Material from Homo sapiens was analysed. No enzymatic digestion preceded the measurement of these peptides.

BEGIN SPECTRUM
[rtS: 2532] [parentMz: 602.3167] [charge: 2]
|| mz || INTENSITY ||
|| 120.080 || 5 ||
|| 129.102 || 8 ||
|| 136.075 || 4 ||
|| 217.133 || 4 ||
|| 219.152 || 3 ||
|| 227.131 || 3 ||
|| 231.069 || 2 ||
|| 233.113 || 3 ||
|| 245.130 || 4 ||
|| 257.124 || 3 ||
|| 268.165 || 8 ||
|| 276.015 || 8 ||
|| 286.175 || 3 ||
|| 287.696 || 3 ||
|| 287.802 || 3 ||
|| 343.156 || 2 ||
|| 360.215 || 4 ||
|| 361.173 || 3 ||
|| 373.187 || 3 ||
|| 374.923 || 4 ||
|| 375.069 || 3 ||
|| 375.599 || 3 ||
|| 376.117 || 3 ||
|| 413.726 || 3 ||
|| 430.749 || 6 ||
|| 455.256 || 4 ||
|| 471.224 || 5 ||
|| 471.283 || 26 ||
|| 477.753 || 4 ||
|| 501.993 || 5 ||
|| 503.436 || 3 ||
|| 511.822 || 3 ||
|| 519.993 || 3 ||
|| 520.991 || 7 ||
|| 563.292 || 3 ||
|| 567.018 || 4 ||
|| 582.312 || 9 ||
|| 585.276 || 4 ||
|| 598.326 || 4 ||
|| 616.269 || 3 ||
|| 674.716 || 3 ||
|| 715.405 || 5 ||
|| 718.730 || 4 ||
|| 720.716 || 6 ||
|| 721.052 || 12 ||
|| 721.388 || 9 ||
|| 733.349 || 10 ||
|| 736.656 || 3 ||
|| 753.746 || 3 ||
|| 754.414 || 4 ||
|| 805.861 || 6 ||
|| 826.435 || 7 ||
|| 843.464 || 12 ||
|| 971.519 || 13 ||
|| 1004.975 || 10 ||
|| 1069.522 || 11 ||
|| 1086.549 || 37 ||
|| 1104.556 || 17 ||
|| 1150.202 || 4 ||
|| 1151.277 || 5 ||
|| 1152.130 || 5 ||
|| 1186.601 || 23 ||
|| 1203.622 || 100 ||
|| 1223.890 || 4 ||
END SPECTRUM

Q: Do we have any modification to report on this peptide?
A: The answer is no.

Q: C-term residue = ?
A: Valine [V].

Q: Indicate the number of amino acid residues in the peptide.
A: The peptide has 9 residues.

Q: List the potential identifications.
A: RWKPFQQDV (prob. 98%)

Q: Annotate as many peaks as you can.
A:
120.080	Imm-F
233.113	y2+
361.173	y3+
373.187	internal-PFQ
413.726	b6-NH3++
471.224	y4-H2O+
471.283	b3+
477.753	b7-NH3++
616.269	internal-PFQQD
715.405	b5+
733.349	y6+
826.435	b6-NH3+
843.464	b6+
971.519	b7+
1069.522	b8-NH3+
1086.549	b8+
1203.622	precursor+

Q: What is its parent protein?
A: DNA helicase MCM9 (MCM9, Q9NXL9), residues 247 to 255.

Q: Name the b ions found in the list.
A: b3, b5, b6, b7 and b8.

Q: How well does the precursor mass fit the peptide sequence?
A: The calculated m/z equals 602.3171; accordingly, the error equals -0.7 ppm.

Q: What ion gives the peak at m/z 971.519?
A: mz=971.519; ion=b7+; description=the first 7 residues (RWKPFQQ), charge 1+